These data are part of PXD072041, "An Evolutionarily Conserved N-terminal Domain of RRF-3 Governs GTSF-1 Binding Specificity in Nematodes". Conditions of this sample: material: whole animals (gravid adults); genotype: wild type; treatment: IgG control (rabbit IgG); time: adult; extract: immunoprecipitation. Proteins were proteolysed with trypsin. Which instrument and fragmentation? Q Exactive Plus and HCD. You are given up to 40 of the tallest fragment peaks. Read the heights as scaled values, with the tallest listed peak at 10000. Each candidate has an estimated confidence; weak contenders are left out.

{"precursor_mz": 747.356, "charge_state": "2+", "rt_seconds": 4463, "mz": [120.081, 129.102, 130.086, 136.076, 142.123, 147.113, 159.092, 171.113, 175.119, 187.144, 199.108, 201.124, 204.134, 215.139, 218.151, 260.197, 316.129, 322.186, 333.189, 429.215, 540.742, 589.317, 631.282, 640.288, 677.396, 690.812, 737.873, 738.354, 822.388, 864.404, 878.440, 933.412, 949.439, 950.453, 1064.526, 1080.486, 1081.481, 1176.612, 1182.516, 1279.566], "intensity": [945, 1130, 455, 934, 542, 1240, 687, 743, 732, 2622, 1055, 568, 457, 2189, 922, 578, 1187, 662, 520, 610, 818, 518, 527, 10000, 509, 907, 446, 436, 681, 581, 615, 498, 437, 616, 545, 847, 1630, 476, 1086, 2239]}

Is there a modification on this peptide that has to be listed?
No, none to report.

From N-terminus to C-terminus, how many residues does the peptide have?
Peptide length = 13 residues.

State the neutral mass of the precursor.
1492.697 Da, from (m/z − 1.00728) × 2.

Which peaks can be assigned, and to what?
{"y1+": 147.113, "y2+": 218.151, "y5+": 589.317, "y9+": 1081.481, "y10+": 1182.516, "y11+": 1279.566, "y11++": 640.288, "y12++": 690.812, "b2+": 215.139, "y1-H2O+": 129.102, "y1-NH3+": 130.086, "y2-NH3+": 201.124, "y11-H2O++": 631.282, "a2+": 187.144, "parent-H2O++": 738.354, "internal TP-CO": 171.113, "internal TP": 199.108, "immonium F": 120.081}

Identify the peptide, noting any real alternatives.
ITPTDDFDELEAK
Match probability: 0.99

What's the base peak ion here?
It is y11++ at m/z 640.288: the last 11 residues (PTDDFDELEAK), charge 2+.

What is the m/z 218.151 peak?
The ion at m/z 218.151 is y2+, corresponding to the last 2 residues (AK), charge 1+.

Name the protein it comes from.
N-acyl-aliphatic-L-amino acid amidohydrolase (WBGene00106824, A0A2A6CBG0, Pristionchus pacificus), residues 277 to 289.

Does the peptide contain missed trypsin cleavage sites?
Zero.